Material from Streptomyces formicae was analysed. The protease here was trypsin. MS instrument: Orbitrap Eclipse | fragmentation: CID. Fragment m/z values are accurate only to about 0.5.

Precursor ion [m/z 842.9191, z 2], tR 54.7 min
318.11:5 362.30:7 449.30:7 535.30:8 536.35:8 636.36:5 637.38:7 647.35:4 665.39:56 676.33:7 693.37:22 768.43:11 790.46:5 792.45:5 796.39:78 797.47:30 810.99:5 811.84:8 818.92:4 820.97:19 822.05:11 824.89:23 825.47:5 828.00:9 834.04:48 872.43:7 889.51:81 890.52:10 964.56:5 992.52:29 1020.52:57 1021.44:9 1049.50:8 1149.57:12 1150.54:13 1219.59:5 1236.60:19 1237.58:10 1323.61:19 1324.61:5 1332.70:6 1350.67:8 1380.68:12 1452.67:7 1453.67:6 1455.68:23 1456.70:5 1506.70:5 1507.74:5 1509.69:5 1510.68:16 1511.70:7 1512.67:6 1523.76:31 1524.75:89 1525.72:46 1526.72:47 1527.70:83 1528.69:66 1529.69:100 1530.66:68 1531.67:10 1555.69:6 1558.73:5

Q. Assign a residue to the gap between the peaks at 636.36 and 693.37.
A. The gap amounts to 57.01; the matching residue is glycine (G) at residue mass 57.02.

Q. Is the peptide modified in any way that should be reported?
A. Affirmative: a TMTpro tag on the N-terminus and carbamidomethylation on C12.

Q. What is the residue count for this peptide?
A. Number of residues: 13.

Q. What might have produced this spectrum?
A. [+304.2071]-GSSEMPVGTSIC[+57.0215]R (prob. 99%)

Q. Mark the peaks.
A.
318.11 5 y_2-NH3
362.30 7 b_1
449.30 7 b_2
535.30 8 y_4
536.35 8 b_3
636.36 5 y_5
637.38 7 a_4
647.35 4 b_4-H2O
665.39 56 b_4
676.33 7 y_6-NH3
693.37 22 y_6
768.43 11 a_5
790.46 5 ?
792.45 5 y_7
796.39 78 b_5
797.47 30 b_5 isotope
810.99 5 ?
811.84 8 ?
818.92 4 ?
820.97 19 ?
822.05 11 ?
824.89 23 ?
825.47 5 ?
828.00 9 ?
834.04 48 p-H2O++
872.43 7 y_8-NH3
889.51 81 y_8
890.52 10 y_8 isotope
964.56 5 a_7
992.52 29 b_7
1020.52 57 y_9
1021.44 9 y_9 isotope
1049.50 8 b_8
1149.57 12 y_10
1150.54 13 b_9
1219.59 5 ?
1236.60 19 y_11
1237.58 10 ?
1323.61 19 y_12
1324.61 5 y_12 isotope
1332.70 6 b_11-H2O
1350.67 8 b_11
1380.68 12 ?
1452.67 7 ?
1453.67 6 ?
1455.68 23 ?
1456.70 5 ?
1506.70 5 ?
1507.74 5 ?
1509.69 5 ?
1510.68 16 b_12
1511.70 7 b_12 isotope
1512.67 6 ?
1523.76 31 ?
1524.75 89 ?
1525.72 46 ?
1526.72 47 ?
1527.70 83 ?
1528.69 66 ?
1529.69 100 ?
1530.66 68 ?
1531.67 10 ?
1555.69 6 ?
1558.73 5 ?

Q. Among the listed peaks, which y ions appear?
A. y4, y5, y6, y7, y8, y9, y10, y11 and y12.

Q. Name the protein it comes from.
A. Streptogrisin-C (Serine protease C) (SGPC) (KY5_6144, A0A291QHT4), residues 295 to 307.

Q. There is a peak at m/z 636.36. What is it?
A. That's y_5 at m/z 636.36, in other words the last 5 residues (TSICR), charge 1+.

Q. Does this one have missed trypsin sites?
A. No.